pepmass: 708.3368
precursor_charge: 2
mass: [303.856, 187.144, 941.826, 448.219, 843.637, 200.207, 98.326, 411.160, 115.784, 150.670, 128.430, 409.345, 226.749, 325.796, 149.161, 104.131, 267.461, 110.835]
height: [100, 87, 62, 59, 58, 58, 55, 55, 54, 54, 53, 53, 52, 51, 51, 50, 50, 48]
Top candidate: TIQFSMPYDWK (confidence 0.60)
Measured neutral mass: 1414.659 Da
Peak assignments: 448.219 -> y3, 187.144 -> a2

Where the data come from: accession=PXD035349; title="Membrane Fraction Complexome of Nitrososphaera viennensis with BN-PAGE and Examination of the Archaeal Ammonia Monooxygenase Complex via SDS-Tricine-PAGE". Sample species: Nitrososphaera viennensis EN76. The protease used was trypsin. Acquired on Q Exactive HF. Where isotope peaks gave a fragment's charge, it was converted to its singly charged m/z.